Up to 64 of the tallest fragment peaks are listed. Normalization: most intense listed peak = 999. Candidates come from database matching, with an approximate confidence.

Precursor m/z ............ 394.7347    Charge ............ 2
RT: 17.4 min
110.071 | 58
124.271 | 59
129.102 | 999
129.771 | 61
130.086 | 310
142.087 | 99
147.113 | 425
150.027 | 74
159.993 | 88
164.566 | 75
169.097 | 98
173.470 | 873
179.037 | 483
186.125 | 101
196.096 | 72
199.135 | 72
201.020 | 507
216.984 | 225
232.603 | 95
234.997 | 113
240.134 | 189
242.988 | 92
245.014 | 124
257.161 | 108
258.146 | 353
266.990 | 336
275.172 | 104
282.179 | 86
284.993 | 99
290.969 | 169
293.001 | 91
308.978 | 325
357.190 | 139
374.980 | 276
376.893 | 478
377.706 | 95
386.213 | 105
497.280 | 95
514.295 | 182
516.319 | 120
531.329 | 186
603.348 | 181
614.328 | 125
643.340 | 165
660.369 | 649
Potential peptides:
- KGSLGAQK | confident, 99%
Elemental formula: C33H61N11O11
Theoretical neutral mass: 787.4552 Da
Precursor error: -0.4 ppm
Matched intensity: 40%
Backbone bonds with an ion: 5 of 7
Protein's organism: Homo sapiens
Order not shown by the fragments: L4-A6
Peaks accounted for: 129.102 is y1-H2O, 130.086 is y1-NH3, 147.113 is y1, 169.097 is b2-NH3, 186.125 is b2, 257.161 is y2-H2O, 258.146 is y2-NH3, 275.172 is y2, 497.280 is b6-NH3, 514.295 is b6, 516.319 is y5, 603.348 is y6, 643.340 is y7-NH3, 660.369 is y7

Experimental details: Taxonomy: Homo sapiens. Digest: trypsin. Acquired on Orbitrap Fusion.